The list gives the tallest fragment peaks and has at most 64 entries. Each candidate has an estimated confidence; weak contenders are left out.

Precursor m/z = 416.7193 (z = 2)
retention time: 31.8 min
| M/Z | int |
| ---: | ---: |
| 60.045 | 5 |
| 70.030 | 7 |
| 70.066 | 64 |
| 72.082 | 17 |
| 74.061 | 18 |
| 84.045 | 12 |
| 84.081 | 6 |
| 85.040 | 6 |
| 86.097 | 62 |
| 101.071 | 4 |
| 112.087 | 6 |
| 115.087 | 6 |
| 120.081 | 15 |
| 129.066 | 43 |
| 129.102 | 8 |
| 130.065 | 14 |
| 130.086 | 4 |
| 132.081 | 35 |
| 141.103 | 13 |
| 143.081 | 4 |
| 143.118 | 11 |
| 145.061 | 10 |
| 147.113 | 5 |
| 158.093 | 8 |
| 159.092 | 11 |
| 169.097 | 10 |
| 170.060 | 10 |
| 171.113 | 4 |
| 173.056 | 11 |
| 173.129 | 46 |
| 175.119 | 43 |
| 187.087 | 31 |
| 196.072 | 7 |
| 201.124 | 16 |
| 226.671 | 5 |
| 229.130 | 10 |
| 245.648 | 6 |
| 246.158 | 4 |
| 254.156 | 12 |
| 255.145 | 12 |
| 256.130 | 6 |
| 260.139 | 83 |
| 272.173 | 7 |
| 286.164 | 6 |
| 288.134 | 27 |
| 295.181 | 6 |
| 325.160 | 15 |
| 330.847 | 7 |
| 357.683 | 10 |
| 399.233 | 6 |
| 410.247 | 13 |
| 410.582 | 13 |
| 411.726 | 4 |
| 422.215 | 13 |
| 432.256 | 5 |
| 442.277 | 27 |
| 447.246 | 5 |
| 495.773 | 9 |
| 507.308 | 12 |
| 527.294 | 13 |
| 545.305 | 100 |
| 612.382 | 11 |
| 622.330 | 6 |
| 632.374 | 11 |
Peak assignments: y1 +R at 175.119 | y2 +A at 246.158 | y5 +EGL at 545.305 | b2 +TW at 288.134 | y1-NH3 at 158.093 | y2-NH3 at 229.130 | y4-NH3 at 399.233 | y5-H2O at 527.294 | y6-NH3²⁺ at 357.683 | a1 at 74.061 | a2 at 260.139 | immonium E-H2O at 84.045 | immonium L/I at 86.097 | immonium R-NH3 at 112.087 | immonium W at 159.092
Rank 1: TWEGLAR
Conf.: favoured
Precursor neutral mass: 831.424 Da

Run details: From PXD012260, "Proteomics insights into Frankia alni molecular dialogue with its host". Species of origin: Frankia alni ACN14a. Proteomic profiling of the nitrogen-fixing actinobacterium Frankia alni ACN14a to define proteins involved in its molecular dialogue with its actinorhizal plant host. Proteins briefly run into SDS-PAGE, excised as a single band, trypsin-digested; peptides analysed by nanoLC-MS/MS on a Q Exactive HF. The sample: strain: ACN14a. Peptides were produced with trypsin as the protease.